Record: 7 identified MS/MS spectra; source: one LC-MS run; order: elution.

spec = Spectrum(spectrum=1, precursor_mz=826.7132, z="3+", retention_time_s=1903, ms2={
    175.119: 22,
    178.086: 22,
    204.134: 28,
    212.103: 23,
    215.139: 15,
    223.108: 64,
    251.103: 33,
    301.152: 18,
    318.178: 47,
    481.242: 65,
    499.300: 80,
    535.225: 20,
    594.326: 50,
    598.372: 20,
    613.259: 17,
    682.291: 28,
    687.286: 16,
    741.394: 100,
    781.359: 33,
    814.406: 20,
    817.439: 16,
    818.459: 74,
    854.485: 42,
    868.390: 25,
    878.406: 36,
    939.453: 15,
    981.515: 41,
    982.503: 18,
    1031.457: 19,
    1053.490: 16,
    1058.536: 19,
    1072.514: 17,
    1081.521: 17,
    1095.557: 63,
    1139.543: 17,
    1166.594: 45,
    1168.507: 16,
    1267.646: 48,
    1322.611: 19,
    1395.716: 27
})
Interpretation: YSPNGEHFVSGGADGM[Oxidation]IFLYNGK via the M+2 peak
Probability: 90%
Monoisotopic mass: 2475.1165 Da
Bond coverage: 9 of 22
Peak assignments: 741.394 y6 | 481.242 y4 | 223.108 a2 | 594.326 y5 | 318.178 y3 | 854.485 y7 | 251.103 b2 | 204.134 y2 | 535.225 int. PNGEH | 1058.536 y9 | 1031.457 b9 | 301.152 y3-NH3

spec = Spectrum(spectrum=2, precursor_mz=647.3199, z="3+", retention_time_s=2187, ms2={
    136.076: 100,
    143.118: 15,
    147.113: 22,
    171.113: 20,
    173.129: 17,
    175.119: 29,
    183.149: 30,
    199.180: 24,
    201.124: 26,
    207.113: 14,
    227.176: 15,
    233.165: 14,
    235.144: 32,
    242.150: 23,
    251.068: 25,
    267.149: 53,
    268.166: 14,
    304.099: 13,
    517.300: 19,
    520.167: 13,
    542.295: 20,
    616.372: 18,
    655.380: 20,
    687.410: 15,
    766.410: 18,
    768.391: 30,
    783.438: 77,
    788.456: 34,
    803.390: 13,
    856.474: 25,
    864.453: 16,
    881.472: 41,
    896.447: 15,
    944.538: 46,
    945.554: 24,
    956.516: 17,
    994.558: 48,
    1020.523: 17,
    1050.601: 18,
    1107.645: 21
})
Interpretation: FFDGDSYIILNTYKDK via the M+1 peak
Probability: 90%
Monoisotopic mass: 1937.9411 Da
Bond coverage: 6 of 15
From protein: Gelsolin-like domain-containing protein (PMEA_00025899, A0AAU9W0B7)
Peak assignments: 136.076 imm(Y) | 267.149 a2 | 994.558 y8 | 881.472 y7 | 768.391 y6 | 147.113 y1 | 1107.645 y9 | 864.453 y7-NH3 | 896.447 y15²⁺

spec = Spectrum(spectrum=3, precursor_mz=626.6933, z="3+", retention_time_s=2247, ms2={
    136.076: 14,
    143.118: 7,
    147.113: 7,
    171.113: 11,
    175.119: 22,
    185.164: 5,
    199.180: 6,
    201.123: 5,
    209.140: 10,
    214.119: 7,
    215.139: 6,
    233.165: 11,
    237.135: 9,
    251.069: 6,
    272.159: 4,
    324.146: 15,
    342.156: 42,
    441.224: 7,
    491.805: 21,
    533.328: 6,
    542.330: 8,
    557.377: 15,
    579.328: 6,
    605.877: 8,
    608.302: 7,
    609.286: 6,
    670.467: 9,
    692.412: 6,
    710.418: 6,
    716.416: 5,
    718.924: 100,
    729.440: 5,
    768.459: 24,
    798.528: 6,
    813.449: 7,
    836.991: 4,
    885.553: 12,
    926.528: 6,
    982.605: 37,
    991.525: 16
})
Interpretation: GFHVPELVNRPMLVLR via the M+1 peak
Probability: 90%
Monoisotopic mass: 1876.0505 Da
Bond coverage: 5 of 15
Peak assignments: 718.924 y12²⁺ | 342.156 b3 | 768.459 y13²⁺ | 175.119 y1 | 324.146 b3-H2O | 209.140 int. HV-CO | 237.135 int. HV | 605.877 y10²⁺ | 441.224 b4 | 214.119 int. VN | 710.418 y12-NH3²⁺ | 836.991 y14²⁺

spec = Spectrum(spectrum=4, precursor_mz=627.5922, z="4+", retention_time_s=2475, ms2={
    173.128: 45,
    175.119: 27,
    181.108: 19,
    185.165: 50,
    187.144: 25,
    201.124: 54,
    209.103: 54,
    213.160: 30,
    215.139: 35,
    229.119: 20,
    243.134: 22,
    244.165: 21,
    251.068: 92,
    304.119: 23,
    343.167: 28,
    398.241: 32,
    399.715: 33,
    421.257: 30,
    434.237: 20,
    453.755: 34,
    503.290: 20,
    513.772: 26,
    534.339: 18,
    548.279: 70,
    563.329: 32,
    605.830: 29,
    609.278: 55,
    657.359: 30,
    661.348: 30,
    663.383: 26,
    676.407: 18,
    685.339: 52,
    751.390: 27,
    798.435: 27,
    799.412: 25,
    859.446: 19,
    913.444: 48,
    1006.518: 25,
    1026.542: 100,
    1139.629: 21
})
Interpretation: HALVLEKDVYQALLDLHNTASR via the M+1 peak
Probability: 99%
Monoisotopic mass: 2505.3340 Da
Bond coverage: 15 of 21
Peak assignments: 1026.542 y9 | 548.279 y5 | 209.103 b2 | 685.339 y6 | 185.165 int. LV-CO | 913.444 y8 | 215.139 int. LE-CO | 453.755 b8²⁺ | 399.715 y7²⁺ | 421.257 b4 | 661.348 y12-NH3²⁺ | 213.160 int. LV | 605.830 y11²⁺ | 343.167 y6²⁺ | 751.390 y13²⁺ | 798.435 y7 | 175.119 y1 | 663.383 b6 | 513.772 y9²⁺ | 243.134 int. LE | 1139.629 y10 | 229.119 y6³⁺ | 503.290 b9²⁺ | 434.237 y4 | 181.108 a2 | 534.339 b5

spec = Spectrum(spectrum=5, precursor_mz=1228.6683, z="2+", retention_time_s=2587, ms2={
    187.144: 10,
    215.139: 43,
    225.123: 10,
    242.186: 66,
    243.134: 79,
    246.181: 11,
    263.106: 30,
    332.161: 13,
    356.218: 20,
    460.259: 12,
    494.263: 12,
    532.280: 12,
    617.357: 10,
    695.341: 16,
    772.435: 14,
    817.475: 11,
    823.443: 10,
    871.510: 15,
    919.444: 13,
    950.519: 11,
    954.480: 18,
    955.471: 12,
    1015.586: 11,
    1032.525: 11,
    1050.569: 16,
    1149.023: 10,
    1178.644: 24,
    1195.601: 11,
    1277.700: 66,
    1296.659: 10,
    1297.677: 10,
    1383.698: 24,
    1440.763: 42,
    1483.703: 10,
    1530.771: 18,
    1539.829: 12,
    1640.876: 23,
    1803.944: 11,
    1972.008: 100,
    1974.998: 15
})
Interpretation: EILKPAYTVYPYSLTVEEIVK via the M+1 peak
Probability: 99%
Monoisotopic mass: 2454.3298 Da
Bond coverage: 10 of 20
Peak assignments: 243.134 b2 | 242.186 int. LK | 1277.700 y11 | 215.139 a2 | 1440.763 y12 | 1178.644 b10 | 1640.876 y14 | 356.218 b3 | 1050.569 y18²⁺ | 695.341 int. PAYTVY | 332.161 int. PAY | 460.259 int. KPAY | 1539.829 y13 | 532.280 int. PAYTV | 817.475 y7 | 246.181 y2 | 1803.944 y15 | 1015.586 b9 | 617.357 y5 | 225.123 b2-H2O

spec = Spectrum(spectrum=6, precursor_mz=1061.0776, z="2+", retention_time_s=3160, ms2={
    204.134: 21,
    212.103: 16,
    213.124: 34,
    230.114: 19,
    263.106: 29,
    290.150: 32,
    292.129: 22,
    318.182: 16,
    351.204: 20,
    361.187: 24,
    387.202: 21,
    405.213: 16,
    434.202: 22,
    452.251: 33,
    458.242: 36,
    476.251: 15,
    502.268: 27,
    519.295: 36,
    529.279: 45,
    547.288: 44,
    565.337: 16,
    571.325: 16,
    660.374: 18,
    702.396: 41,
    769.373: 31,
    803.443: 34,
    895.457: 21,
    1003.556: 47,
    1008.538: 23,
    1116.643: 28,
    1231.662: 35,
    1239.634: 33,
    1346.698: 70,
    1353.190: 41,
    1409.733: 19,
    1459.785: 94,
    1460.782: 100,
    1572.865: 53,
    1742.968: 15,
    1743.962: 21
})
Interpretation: AASFGLILDDISLTHLTFGK via the M+2 peak
Probability: 99%
Monoisotopic mass: 2118.1361 Da
Bond coverage: 15 of 19
From protein: Prohibitin (pdam_00011584, A0A3M6THV7)
Peak assignments: 1460.782 y13 13C | 1459.785 y13 | 1346.698 y12 | 1572.865 y14 | 1003.556 y9 | 529.279 b6-H2O | 547.288 b6 | 702.396 y6 | 519.295 a6 | 1231.662 y11 | 803.443 y7 | 452.251 y4 | 1116.643 y10 | 292.129 int. SFG | 434.202 b5 | 1743.962 y16 13C | 204.134 y2 | 351.204 y3 | 230.114 b3 | 660.374 b7 | 212.103 b3-H2O | 405.213 int. SFGL | 318.182 int. FGL | 565.337 y5 | 1742.968 y16

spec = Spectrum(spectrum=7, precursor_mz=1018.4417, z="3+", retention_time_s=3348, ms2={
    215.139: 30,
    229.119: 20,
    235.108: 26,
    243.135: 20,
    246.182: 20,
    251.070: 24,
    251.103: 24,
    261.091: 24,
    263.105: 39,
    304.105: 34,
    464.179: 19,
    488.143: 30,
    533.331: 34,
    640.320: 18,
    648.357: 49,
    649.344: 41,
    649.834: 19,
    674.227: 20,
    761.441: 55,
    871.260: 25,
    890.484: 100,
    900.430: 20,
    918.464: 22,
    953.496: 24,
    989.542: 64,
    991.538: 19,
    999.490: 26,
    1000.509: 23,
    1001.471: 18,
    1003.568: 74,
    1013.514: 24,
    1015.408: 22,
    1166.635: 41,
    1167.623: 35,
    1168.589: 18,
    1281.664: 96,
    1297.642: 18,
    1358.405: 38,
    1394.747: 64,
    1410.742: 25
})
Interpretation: DFNSC[Carbamidomethyl]C[Carbamidomethyl]SPDC[Carbamidomethyl]DWLLDYLEIDSTVVK via the M+2 peak
Probability: 99%
Monoisotopic mass: 3050.2984 Da
Bond coverage: 12 of 24
Peak assignments: 890.484 y8 | 1281.664 y11 | 1003.568 y9 | 1394.747 y12 | 761.441 y7 | 648.357 y6 | 1166.635 y10 | 263.105 b2 | 1358.405 b11 | 533.331 y5 | 215.139 y4-NH3²⁺ | 488.143 int. PDC[Carbamidomethyl]D | 235.108 a2 | 243.135 int. LE | 246.182 y2 | 229.119 int. LD | 674.227 int. PDC[Carbamidomethyl]DW | 464.179 b4

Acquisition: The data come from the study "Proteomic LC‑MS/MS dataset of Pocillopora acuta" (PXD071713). The sample was obtained from Pocillopora acuta. enzyme=trypsin. The instrument in this experiment was Q Exactive HF; ions were fragmented by HCD.